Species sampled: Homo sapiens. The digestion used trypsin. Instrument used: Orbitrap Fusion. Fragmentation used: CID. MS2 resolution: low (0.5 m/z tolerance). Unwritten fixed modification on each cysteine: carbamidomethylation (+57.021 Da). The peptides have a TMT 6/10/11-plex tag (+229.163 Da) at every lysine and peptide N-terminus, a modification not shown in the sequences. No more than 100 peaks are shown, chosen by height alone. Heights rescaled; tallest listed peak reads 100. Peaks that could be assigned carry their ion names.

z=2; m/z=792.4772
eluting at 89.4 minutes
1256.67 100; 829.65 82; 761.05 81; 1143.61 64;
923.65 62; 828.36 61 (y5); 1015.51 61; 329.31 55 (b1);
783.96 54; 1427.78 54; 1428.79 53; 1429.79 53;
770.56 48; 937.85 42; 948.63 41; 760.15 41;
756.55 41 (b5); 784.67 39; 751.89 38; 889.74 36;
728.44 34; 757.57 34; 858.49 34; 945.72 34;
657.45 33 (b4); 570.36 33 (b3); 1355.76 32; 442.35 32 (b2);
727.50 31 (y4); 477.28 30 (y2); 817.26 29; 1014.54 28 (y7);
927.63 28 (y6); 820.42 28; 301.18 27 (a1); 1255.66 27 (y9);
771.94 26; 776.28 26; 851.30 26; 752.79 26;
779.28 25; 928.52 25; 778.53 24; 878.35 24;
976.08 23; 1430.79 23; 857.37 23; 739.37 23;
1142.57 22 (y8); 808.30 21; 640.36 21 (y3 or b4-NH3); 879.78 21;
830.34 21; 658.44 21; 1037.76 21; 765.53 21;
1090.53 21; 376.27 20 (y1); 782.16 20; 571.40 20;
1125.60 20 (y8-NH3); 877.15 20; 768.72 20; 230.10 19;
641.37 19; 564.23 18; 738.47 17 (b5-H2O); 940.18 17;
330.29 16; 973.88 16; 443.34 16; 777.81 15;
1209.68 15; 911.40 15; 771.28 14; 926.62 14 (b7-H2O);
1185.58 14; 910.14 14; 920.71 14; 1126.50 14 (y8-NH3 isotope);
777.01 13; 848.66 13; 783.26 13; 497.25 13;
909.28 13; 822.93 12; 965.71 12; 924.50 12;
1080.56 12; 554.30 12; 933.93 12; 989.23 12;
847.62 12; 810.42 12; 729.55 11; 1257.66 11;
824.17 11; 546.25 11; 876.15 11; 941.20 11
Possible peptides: {"VIQSVTSYTK": "firm"}
Calculated monoisotopic mass: 1582.9336 Da
Share of listed intensity explained: 20%
Cleavages seen: 8 of 9
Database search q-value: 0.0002
Organism: Homo sapiens